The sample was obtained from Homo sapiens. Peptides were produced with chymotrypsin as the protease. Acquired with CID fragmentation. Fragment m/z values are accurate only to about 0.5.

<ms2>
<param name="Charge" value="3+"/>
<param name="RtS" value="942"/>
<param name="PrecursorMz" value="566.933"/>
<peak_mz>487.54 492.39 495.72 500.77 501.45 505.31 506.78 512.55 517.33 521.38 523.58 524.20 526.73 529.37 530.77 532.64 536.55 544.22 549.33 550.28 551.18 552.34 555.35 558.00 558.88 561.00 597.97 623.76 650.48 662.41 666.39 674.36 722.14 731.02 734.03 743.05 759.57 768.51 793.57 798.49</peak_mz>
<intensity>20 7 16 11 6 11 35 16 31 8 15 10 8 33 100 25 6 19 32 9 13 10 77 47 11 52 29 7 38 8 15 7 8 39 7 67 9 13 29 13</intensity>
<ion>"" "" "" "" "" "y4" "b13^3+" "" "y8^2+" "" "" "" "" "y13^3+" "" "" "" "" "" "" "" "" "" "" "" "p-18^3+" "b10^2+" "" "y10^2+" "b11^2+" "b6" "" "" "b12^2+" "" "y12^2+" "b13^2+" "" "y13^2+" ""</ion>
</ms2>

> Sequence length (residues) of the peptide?
14 residues.

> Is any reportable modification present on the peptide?
No modifications to list.

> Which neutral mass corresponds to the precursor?
The expression (m/z − 1.00728) × 3 evaluates to 1697.777 Da.

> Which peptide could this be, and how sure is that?
ITGKHEERQDEHGY (confidence 0.99)

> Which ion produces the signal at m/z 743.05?
The peak at m/z 743.05 is y12^2+: the last 12 residues (GKHEERQDEHGY), charge 2+.

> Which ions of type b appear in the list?
b6, b10, b11, b12 and b13.

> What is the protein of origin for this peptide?
Heat shock protein beta-1 (HSPB1, P04792), residues 120 to 133.

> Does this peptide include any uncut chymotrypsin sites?
None.